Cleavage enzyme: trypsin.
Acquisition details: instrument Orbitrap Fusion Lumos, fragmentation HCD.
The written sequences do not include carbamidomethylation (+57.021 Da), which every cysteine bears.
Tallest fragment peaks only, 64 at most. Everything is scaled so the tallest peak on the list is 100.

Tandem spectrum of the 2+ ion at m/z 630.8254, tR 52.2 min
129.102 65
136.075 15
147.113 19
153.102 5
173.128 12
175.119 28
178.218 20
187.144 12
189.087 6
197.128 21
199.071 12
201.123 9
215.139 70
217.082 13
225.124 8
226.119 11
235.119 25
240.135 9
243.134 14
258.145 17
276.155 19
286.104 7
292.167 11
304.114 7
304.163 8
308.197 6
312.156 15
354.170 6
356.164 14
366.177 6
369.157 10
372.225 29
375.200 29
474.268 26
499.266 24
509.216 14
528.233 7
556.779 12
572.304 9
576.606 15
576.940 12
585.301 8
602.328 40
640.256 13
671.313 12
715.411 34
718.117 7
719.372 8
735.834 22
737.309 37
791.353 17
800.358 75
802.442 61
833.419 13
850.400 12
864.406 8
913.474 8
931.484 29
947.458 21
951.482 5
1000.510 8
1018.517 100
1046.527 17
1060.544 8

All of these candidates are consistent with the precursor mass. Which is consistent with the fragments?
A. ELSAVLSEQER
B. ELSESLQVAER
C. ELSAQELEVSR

Candidate B.

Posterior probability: 99%
Ion assignments:
1018.517 → y9
215.139 → a2
802.442 → y7
602.328 → y5
715.411 → y6
375.200 → y3
931.484 → y8
175.119 → y1
474.268 → y4
312.156 → b3-H2O
243.134 → b2
585.301 → y5-NH3
304.163 → y2
913.474 → y8-H2O
225.124 → b2-H2O
1000.510 → y9-H2O
528.233 → b5-H2O
304.114 → int(SES)
286.104 → int(SES-H2O)